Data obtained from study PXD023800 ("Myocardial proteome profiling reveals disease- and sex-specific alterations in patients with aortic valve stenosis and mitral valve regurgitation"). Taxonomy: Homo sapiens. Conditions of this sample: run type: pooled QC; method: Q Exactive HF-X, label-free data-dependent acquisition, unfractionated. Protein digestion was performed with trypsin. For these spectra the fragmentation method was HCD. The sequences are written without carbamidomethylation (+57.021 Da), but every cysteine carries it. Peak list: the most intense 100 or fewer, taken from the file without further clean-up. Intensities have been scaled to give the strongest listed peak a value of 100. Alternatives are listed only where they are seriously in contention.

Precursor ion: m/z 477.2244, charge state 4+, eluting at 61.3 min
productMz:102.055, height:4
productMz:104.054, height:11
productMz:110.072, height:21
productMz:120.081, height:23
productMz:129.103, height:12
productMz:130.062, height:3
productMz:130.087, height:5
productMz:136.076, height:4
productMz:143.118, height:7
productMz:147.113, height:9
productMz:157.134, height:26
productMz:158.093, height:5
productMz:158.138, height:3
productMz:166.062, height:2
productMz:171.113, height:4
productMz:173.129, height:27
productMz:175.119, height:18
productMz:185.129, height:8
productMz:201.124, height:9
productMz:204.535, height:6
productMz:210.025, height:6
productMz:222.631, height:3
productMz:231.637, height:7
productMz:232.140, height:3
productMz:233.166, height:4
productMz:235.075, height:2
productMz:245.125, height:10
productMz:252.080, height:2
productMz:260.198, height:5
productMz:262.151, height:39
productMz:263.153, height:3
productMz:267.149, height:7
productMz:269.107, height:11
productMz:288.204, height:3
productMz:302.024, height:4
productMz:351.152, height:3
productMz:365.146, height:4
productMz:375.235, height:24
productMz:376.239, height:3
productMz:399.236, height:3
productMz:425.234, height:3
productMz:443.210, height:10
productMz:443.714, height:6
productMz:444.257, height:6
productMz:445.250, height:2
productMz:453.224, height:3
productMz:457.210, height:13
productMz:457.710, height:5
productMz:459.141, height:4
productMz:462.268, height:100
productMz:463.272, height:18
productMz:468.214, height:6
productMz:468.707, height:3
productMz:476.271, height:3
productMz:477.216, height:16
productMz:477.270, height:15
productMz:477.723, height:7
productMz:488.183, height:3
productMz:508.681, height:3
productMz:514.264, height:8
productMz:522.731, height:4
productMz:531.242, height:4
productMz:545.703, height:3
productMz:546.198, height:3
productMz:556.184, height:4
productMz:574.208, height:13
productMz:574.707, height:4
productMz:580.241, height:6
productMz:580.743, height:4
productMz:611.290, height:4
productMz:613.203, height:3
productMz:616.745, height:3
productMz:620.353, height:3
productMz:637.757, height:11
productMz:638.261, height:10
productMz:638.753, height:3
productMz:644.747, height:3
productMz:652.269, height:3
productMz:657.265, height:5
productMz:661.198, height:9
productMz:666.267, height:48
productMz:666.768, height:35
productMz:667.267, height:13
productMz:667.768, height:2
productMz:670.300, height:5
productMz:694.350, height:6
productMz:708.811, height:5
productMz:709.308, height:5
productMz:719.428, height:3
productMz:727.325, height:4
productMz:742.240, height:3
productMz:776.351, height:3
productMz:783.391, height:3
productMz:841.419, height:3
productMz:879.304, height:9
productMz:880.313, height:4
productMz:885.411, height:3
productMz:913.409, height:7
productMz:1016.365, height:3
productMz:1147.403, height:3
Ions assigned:
462.27	y4
666.27	b12++
262.15	y2
666.77	b12++ iso1
173.13	internal IS-CO
157.13	a2
375.24	y3
110.07	imm. H
463.27	y4 iso1
175.12	y1
457.21	b8++
667.27	b12++ iso2
269.11	internal MH
637.76	b11++
104.05	imm. M
245.13	y2-NH3
638.26	b11++ iso1
201.12	internal IS
185.13	b2
143.12	internal GI-CO
231.64	y4++
913.41	b8
444.26	y4-H2O
580.24	b10++
657.27	b12-H2O++
457.71	b8++ iso1
158.09	y1-NH3
102.06	imm. E
522.73	b9++
580.74	b10++ iso1
171.11	internal GI
727.33	y13++
885.41	a8
263.15	y2 iso1
376.24	y3 iso1
158.14	a2 iso1
453.22	b4
222.63	y4-H2O++
776.35	b7
425.23	a4
232.14	y4++ iso1
667.77	b12++ iso3
Best candidate: AIMHHEGHMDDGISLSR, probability 0.99
PTMs: none
Error: +3.3 ppm
Matched intensity: 64%
Protein match: Ryanodine receptor 2 (RYR2, Q92736)
Precursor neutral mass: 1904.868 Da